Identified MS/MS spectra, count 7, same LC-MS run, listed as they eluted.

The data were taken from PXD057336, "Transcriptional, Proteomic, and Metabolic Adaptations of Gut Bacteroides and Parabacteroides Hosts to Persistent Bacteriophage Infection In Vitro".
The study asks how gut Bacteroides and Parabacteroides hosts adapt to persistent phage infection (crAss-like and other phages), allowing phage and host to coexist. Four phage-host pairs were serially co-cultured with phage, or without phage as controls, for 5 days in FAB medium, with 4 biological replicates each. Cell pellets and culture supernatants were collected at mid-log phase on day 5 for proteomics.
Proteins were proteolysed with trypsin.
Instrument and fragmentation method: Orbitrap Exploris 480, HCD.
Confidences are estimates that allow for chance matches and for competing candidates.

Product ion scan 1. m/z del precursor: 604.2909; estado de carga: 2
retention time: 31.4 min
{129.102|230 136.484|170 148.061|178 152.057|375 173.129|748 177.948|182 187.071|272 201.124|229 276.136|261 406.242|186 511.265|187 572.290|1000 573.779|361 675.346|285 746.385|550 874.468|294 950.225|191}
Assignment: DAM[+15.9949]KADGTINR (confidence 0.90)
Theoretical neutral mass: 1206.5663 Da
Precursor mass error: +0.8 ppm
Explained intensity: 45%
Neutral mass: 1206.567 Da
Marked peaks: y6 (675.346) | y7 (746.385) | y8 (874.468) | y9²⁺ (511.265) | b2 (187.071) | precursor-CH4SO²⁺ (572.290)

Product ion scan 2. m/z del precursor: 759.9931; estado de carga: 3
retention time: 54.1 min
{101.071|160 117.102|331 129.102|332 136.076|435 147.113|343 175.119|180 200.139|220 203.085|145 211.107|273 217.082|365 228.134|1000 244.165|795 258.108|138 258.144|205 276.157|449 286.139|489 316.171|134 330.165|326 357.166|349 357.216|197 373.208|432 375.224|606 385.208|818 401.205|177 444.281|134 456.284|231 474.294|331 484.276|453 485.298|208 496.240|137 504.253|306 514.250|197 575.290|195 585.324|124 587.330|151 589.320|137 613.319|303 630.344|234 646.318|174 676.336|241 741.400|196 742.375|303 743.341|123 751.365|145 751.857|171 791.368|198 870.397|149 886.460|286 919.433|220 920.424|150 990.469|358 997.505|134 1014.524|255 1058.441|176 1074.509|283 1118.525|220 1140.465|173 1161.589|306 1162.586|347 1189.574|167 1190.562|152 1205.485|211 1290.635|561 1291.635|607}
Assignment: QVEGVGYNQYDDSM[+15.9949]TASQNR (confidence 0.90)
Theoretical neutral mass: 2276.9604 Da
Precursor mass error: -1.3 ppm
Explained intensity: 18%
Neutral mass: 2276.957 Da
Marked peaks: y1 (175.119) | y4 (504.253) | y5 (575.290) | y6 (676.336) | y10 (1140.465) | b2 (228.134) | b2-NH3 (211.107) | b5-NH3 (496.240) | a1 (101.071) | a2 (200.139) | imm(Y) (136.076)
Looks chimeric with: VQEFQQQADSLPK [z=2] - y1 (147.113) | y2 (244.165) | y4 (444.281) | y6 (630.344) | y8 (886.460) | y9 (1014.524) | y10 (1161.589) | y11 (1290.635)

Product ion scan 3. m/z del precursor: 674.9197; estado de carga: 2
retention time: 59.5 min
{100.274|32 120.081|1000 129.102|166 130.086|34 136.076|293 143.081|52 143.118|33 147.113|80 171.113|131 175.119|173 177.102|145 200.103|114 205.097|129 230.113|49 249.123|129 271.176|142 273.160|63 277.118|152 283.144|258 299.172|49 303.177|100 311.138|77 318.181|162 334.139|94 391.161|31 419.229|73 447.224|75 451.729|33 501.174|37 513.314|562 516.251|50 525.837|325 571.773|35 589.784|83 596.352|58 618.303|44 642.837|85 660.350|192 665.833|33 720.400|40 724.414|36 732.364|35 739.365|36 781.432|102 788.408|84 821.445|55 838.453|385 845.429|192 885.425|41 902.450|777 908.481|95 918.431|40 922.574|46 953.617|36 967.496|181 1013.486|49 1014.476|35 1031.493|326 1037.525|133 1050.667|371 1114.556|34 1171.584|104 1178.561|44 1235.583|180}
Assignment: AAGVPPLQLINKK (confidence 0.90)
Theoretical neutral mass: 1347.8238 Da
Precursor mass error: +0.8 ppm
Explained intensity: 16%
Taxon: Bacteroides intestinalis
Neutral mass: 1347.825 Da
Marked peaks: y1 (147.113) | y8 (953.617) | y9 (1050.667) | y9²⁺ (525.837) | b2 (143.081) | b3 (200.103) | b4 (299.172) | y1-H2O (129.102) | y1-NH3 (130.086) | a4 (271.176)
Looks chimeric with: IGFEGGQM[+15.9949]PIQR [z=2] - b2 (171.113) | y1 (175.119) | y2 (303.177) | b3 (318.181) | b4 (447.224) | y4 (513.314) | y5 (660.350) | y6 (788.408) | y7 (845.429) | y8 (902.450) | y9 (1031.493) | y10 (1178.561) | y11 (1235.583)

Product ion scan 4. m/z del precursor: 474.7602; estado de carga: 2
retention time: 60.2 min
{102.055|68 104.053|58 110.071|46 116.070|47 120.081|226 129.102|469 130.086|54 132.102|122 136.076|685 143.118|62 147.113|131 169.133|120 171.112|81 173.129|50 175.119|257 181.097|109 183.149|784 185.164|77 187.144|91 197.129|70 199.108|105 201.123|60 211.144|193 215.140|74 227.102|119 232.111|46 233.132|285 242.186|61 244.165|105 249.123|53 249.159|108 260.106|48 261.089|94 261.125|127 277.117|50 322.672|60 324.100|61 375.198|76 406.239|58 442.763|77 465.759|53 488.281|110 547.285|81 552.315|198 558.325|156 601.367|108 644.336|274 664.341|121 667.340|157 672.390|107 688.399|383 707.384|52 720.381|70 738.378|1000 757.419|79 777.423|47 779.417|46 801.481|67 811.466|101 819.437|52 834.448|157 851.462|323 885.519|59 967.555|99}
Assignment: M[+15.9949]LSLLAER (confidence 0.90)
Theoretical neutral mass: 947.5110 Da
Precursor mass error: -5.4 ppm
Explained intensity: 19%
Neutral mass: 947.506 Da
Marked peaks: y1 (175.119) | y3 (375.198) | y4 (488.281) | y5 (601.367) | y6 (688.399) | y7 (801.481) | b2 (261.125) | b2-CH4SO (197.129) | a2 (233.132) | precursor-CH4SO²⁺ (442.763) | precursor-H2O²⁺ (465.759) | imm(E) (102.055) | imm(M) (104.053)
Looks chimeric with: YC[+57.0215]VIKLPSGEVR [z=3] - b2 (324.100) | y5 (547.285) | y6 (644.336) | y7 (757.419) | y8 (885.519)

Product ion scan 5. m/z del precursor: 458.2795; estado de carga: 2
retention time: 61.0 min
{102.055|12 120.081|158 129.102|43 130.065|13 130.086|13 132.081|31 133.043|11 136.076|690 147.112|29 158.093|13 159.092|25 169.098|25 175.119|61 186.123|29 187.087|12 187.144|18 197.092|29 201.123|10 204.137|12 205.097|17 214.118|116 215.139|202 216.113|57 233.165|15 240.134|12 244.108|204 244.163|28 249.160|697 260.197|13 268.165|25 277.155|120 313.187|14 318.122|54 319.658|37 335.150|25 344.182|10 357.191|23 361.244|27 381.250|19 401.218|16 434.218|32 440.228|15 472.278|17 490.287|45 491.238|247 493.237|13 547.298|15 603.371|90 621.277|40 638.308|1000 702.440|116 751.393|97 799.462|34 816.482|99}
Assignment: VNVLETLK (confidence 0.90)
Theoretical neutral mass: 914.5437 Da
Precursor mass error: +0.8 ppm
Explained intensity: 15%
Neutral mass: 914.544 Da
Marked peaks: y1 (147.112) | y2 (260.197) | y3 (361.244) | y4 (490.287) | y5 (603.371) | y6 (702.440) | y7 (816.482) | b2 (214.118) | b3 (313.187) | y1-H2O (129.102) | y1-NH3 (130.086) | y4-H2O (472.278) | y7-NH3 (799.462) | b2-NH3 (197.092) | a2 (186.123) | imm(E) (102.055)
Looks chimeric with: YIFGVC[+57.0215]R [z=2] - y1 (175.119) | b2 (277.155) | y2 (335.150) | y3 (434.218) | y4 (491.238) | y5 (638.308) | y6 (751.393)

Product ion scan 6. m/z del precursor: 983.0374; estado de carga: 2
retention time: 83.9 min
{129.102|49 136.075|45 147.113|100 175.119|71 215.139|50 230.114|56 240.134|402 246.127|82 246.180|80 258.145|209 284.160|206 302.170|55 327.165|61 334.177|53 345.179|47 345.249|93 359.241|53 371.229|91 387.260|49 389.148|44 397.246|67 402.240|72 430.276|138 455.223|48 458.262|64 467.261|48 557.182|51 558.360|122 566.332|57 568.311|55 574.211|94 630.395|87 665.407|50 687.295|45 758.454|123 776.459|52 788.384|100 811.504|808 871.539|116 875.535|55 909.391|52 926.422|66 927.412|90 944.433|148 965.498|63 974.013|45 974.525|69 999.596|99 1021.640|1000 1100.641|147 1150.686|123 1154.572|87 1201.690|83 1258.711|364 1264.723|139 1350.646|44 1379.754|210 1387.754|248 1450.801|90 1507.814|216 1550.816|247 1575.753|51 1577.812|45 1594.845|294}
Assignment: GTVISGADNEPLPGVNVVVK (confidence 0.99)
Theoretical neutral mass: 1964.0579 Da
Precursor mass error: +1.2 ppm
Explained intensity: 58%
Neutral mass: 1964.060 Da
Marked peaks: y1 (147.113) | y2 (246.180) | y3 (345.249) | y5 (558.360) | y8 (811.504) | y10 (1021.640) | y11 (1150.686) | y12 (1264.723) | y13 (1379.754) | y14 (1450.801) | y15 (1507.814) | y16 (1594.845) | b3 (258.145) | b4 (371.229) | b5 (458.262) | b10 (944.433) | b12 (1154.572) | y1-H2O (129.102) | y16-NH3 (1577.812) | b3-H2O (240.134) | b7-H2O (568.311) | b10-H2O (926.422) | b10-NH3 (927.412) | precursor-NH3²⁺ (974.525) | internal PGVNV (467.261) | internal PGVNVV (566.332)

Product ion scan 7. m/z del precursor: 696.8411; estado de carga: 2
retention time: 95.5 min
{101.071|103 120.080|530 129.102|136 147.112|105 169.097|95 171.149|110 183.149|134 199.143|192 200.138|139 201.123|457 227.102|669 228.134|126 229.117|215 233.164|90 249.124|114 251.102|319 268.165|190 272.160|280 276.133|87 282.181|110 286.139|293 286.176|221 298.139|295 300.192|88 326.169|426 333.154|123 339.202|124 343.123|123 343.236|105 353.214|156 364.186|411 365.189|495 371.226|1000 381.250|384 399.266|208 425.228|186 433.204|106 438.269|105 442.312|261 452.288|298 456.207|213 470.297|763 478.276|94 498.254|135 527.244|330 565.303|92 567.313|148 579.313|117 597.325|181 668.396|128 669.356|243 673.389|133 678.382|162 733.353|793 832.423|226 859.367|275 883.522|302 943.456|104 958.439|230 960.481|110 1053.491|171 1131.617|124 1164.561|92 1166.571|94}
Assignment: DLGFQVPDINM[+15.9949]K (confidence 0.90)
Theoretical neutral mass: 1391.6755 Da
Precursor mass error: -5.6 ppm
Explained intensity: 27%
Neutral mass: 1391.668 Da
Marked peaks: y1 (147.112) | y6 (733.353) | y7 (832.423) | y8 (960.481) | y10 (1164.561) | b2 (229.117) | b3 (286.139) | b4 (433.204) | y1-H2O (129.102) | y6-CH4SO (669.356) | y8-NH3 (943.456) | a2 (201.123) | internal PDI (326.169) | internal GFQ (333.154) | imm(Q) (101.071) | imm(F) (120.080)
Looks chimeric with: MNVRDNEVFTPIDLINAK [z=3] - y6 (673.389) | b7 (859.367) | y8 (883.522) | b8 (958.439)